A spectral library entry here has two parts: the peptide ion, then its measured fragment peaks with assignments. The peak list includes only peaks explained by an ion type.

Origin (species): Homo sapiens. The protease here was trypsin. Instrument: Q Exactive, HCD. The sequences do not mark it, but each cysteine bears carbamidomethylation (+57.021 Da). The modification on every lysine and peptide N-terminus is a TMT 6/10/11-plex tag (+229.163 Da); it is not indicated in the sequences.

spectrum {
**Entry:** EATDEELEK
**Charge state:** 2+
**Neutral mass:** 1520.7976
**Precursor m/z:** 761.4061
   peak_mz norm. int.        Ion
   217.082          2 TD internal
   230.170        100    tag ion
   331.218         22         a1
   359.212         47         b1
   376.275         51         y1
   402.254         10         a2
   430.249         25         b2
   487.306          2     y2-H2O
   505.317         24         y2
   531.296         12         b3
   618.401         22         y3
   628.313          3     b4-H2O
   646.324         59         b4
   747.372          5         a5
   747.444         14         y4
   752.400         11   p-H2O 2+
   775.367         24         b5
   858.479          3     y5-H2O
   876.411          9         a6
   876.487         29         y5
   886.393          2     b6-H2O
   904.408         40         b6
   989.495          4         a7
   991.511         10         y6
  1017.490         20         b7
  1092.565         12         y7
  1146.534         23         b8
  1163.599         23         y8
}
Confidence in the match: very high, 99%

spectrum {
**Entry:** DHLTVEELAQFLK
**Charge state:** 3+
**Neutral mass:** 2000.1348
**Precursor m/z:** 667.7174
   peak_mz norm. int.        Ion
   120.081         17      imm F
   173.128          7 TV-CO internal
   200.103          7 AQ internal
   201.124         10 TV internal
   215.139          5 LT internal
   229.118          9 VE internal
   230.170         47    tag ion
   241.082          7 EE-H2O internal
   259.092         12 EE internal
   298.174         14      b3 2+
   339.692         63  b4-H2O 2+
   345.198         17         b1
   348.697         63      b4 2+
   358.161          8 VEE internal
   376.275        100         y1
   389.226         35  b5-H2O 2+
   398.231         26      b5 2+
   453.747          7  b6-H2O 2+
   454.258          6         a2
   462.753         59      b6 2+
   482.256         46         b2
   489.360         83         y2
   518.268         16  b7-H2O 2+
   527.274         79      b7 2+
   567.345          6         a3
   583.817         10      b8 2+
   595.340         30         b3
   636.428         53         y3
   678.378         20     b4-H2O
   696.388         34         b4
   746.471          7     y4-H2O
   747.460         16     y4-NH3
   764.487         22         y4
   777.445          9     b5-H2O
   795.456         17         b5
   835.525         22         y5
   924.498         17         b6
  1053.542         21         b7
  1166.626          6         b8
}
Confidence in the match: very high, 99%

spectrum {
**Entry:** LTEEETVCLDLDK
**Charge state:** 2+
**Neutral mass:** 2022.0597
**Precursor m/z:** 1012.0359
   peak_mz norm. int.        Ion
   230.170        100    tag ion
   315.259         20         a1
   343.254         31         b1
   359.249          1     y1-NH3
   360.139          1 TEE internal
   376.275         82         y1
   389.149          5 CLD internal
   416.307          3         a2
   444.302         14         b2
   491.302         14         y2
   545.350          8         a3
   573.343         20         b3
   604.386         45         y3
   674.392         10         a4
   702.387         22         b4
   719.413         18         y4
   803.435         10         a5
   831.430         32         b5
   832.498          8         y5
   904.485          7         a6
   914.469         10     b6-H2O
   932.477         30         b6
   992.526         19         y6
  1003.025          6   p-H2O 2+
  1003.545          7         a7
  1031.542         14         b7
  1091.594          5         y7
  1163.580          4         a8
  1191.569          8         b8
  1192.637          9         y8
  1304.665          4         b9
  1321.680          7         y9
  1401.680          3    b10-H2O
  1419.685         18        b10
  1450.729          4        y10
  1561.761          1    y11-H2O
  1579.766          2        y11
  1647.795         11        b12
  1680.814          6        y12
}
Confidence in the match: very high, 99%

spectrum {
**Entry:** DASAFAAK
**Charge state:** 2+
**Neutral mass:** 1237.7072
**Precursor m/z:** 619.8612
   peak_mz norm. int.        Ion
   120.081          8      imm F
   230.170        100    tag ion
   345.196         33         b1
   376.275         45         y1
   388.240         10         a2
   416.235         11         b2
   447.313         17         y2
   503.265         61         b3
   518.350         12         y3
   546.309         10         a4
   574.304         22         b4
   665.419         11         y4
   693.378         11         a5
   721.367         20         b5
   736.454          6         y5
   792.408         25         b6
   823.490         10         y6
   863.446          4         b7
   894.525         10         y7
}
Confidence in the match: very high, 99%

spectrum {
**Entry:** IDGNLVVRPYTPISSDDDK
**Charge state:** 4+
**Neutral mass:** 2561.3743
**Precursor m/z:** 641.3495
   peak_mz norm. int.        Ion
   136.076         11      imm Y
   157.061         11 SS-H2O internal
   175.072          8 SS internal
   185.056          6 SD-H2O internal
   203.067          8 SD internal
   230.171         68    tag ion
   315.260          6         a1
   343.255         11         b1
   376.276        100         y1
   458.282         17         b2
   491.304         44         y2
   548.838         17      b8 2+
   606.331         38         y3
   629.347         33         b4
   678.897         15     b10 2+
   720.415         57 b11-H2O 2+
   721.358         23         y4
   729.420         77     b11 2+
   742.431         25         b5
   777.950          5     b12 2+
   790.385         10     y5-H2O
   808.390         15         y5
   834.490         11     b13 2+
   841.500         13         b6
   877.410          6     y6-H2O
   895.420         28         y6
}
Confidence in the match: very high, 99%

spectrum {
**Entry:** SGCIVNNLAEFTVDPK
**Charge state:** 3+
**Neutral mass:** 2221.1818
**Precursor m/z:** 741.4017
   peak_mz norm. int.        Ion
   120.081          6      imm F
   173.092          1 AE-CO internal
   173.129          2 TV-CO internal
   185.129          1 LA internal
   200.140          1 NL-CO internal
   201.087          2 AE internal
   201.124          1 TV internal
   214.119          2 VN internal
   221.129          1 FT-CO internal
   228.135          1 NL internal
   229.094          6 NN internal
   230.171         15    tag ion
   231.113          4 FT-H2O internal
   237.168          2      y2 2+
   249.124          3 FT internal
   317.203          2         b1
   328.162          1 VNN internal
   342.178          2 NNL internal
   376.276         15         y1
   413.217          2 NNLA internal
   473.329        100         y2
   506.261          3         a3
   534.255         18         b3
   588.356          9         y3
   619.345          8         a4
   647.340         30         b4
   687.426          4         y4
   718.415          3         a5
   746.408         22         b5
   788.472          4         y5
   860.451         12         b6
   935.543          2         y6
   946.497          2         a7
   957.467          3     b7-NH3
   974.494         20         b7
  1059.584          2         a8
  1064.583          1         y7
  1087.577          5         b8
  1141.589          1     b9-NH3
  1158.617          4         b9
  1287.659          3        b10
}
Confidence in the match: very high, 99%